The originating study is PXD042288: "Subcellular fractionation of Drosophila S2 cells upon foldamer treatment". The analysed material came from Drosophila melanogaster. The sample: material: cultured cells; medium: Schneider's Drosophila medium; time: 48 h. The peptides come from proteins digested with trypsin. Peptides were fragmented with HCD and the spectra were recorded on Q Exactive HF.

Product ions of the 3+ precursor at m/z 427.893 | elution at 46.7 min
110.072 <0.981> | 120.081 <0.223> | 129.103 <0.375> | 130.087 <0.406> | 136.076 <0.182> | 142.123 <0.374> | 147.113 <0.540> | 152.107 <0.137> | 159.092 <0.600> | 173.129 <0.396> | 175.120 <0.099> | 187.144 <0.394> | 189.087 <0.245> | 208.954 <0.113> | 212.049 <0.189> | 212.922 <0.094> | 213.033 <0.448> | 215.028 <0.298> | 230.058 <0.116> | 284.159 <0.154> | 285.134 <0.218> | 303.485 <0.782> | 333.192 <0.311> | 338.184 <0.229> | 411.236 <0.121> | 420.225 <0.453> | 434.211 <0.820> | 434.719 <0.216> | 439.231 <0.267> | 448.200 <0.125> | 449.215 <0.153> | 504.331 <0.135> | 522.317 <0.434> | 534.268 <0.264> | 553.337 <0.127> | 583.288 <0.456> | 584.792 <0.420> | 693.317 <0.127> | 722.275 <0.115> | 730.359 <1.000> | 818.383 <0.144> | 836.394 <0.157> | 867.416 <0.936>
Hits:
  LTSIHFYSWK (prob. 0.99)
PTMs: none | Molecular formula: C63H88N14O15 | Matched intensity: 67% | Source protein: Ribonucleoside-diphosphate reductase large subunit (RnrL, P48591) | Position in protein: 731-740 | Taxon: Drosophila melanogaster | Precursor neutral mass: 1280.657 Da | Order taken from the database: S3-I4
Explained peaks: 147.113 y1; 333.192 y2; 420.225 y3; 583.288 y4; 730.359 y5; 867.416 y6; 434.211 y6++; 534.268 y8++; 584.792 y9++; 129.103 y1-H2O; 130.087 y1-NH3; 284.159 b3-H2O; 187.144 a2; 189.087 internal TS; 285.134 internal HF; 338.184 internal SIH; 439.231 internal TSIH; 448.200 internal HFY; 110.072 imm. H; 120.081 imm. F; 136.076 imm. Y; 159.092 imm. W